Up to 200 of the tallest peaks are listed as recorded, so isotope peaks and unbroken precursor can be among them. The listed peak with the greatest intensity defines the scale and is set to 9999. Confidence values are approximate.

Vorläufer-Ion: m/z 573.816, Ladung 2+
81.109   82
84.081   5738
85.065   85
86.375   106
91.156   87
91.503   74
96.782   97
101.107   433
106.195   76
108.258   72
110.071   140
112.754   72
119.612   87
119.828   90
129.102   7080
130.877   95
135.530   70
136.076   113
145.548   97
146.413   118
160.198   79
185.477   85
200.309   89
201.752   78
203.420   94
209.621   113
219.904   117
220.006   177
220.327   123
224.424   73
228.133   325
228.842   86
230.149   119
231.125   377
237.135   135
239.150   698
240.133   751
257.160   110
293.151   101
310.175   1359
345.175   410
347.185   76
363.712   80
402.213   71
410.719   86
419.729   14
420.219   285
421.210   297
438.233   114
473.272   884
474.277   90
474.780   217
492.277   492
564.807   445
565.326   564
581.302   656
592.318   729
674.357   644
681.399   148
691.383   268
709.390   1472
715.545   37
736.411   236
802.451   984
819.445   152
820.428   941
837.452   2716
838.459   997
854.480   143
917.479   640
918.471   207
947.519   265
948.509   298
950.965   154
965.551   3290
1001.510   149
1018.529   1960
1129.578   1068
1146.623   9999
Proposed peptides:
- KTDKHVQKY | confident
Formula: C51H83N15O15
Intensity explained: 70%
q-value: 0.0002
Protein: Zinc finger homeobox protein 3 (ZFHX3, Q15911)
Protein positions: 1004-1012
Taxon: Homo sapiens
What each peak is: imm K-17 (84.081); a1 (101.107); imm H (110.071); imm Y (136.076); b4-18^2+ (228.133); b2 (230.149); b4^2+ (237.135); y2-17 (293.151); y2 (310.175); b3 (345.175); b7-17^2+ (410.719); y3-18 (420.219); y3-17 (421.210); y3 (438.233); b4 (473.272); b4 M+1 (474.277); precursor-18^2+ (564.807); b5-18 (592.318); y5 (674.357); a6 (681.399); b6-18 (691.383); b6 (709.390); y6 (802.451); b7-18 (819.445); b7-17 (820.428); b7 (837.452); b7 M+1 (838.459); y7 (917.479); b8-17 (948.509); b8 (965.551); y8-17 (1001.510); y8 (1018.529); precursor (1146.623)

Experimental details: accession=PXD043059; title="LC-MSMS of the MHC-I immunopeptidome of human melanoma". This sample is of Homo sapiens origin. Protease digestion: not performed. The instrument used was orbitrap.